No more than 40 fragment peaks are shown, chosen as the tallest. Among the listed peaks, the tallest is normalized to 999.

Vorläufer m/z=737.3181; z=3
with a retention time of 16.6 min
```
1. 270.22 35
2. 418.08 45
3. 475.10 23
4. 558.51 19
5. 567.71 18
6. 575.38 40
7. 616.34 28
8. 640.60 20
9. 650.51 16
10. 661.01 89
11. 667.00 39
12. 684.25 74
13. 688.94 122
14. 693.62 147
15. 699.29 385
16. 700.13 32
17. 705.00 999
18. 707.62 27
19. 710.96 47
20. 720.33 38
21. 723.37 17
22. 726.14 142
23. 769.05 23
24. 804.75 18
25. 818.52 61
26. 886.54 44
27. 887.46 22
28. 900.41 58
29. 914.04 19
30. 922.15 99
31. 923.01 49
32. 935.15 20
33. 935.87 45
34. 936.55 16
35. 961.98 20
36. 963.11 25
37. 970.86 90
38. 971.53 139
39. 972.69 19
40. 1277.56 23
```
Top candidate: (tmt)-NHRES(ph)NSNQC(cam)VYAAHN
Posterior probability: 85%
Other possibilities: (tmt)-NHRESNS(ph)NQC(cam)VYAAHN 15%
The fragments leave the site open.
PTMs: a TMT 6/10/11-plex tag on the N-terminus, phosphorylation on S5 and carbamidomethylation on C10
Share of listed intensity explained: 56%
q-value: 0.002
Cleavage: one end was not made by the enzyme
Marked peaks, taking the likeliest candidate: 270.22 = y2 | 575.38 = y5 | 1277.56 = y11 | 688.94 = b9^2+ | 769.05 = b10^2+ | 818.52 = b11^2+ | 970.86 = b14^2+ | 693.62 = b15^3+ | 475.10 = b6-98^2+ | 886.54 = b13-98^2+ | 922.15 = b14-98^2+ | 661.01 = b15-98^3+ | 705.00 = precursor-98^3+

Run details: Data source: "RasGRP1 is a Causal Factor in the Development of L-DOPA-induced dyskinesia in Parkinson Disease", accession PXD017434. The analysed material came from Mus musculus. Digestion enzyme: trypsin. Spectra were acquired by CID fragmentation; the instrument was Orbitrap Fusion. Expect fragment mass errors of up to 0.5 m/z.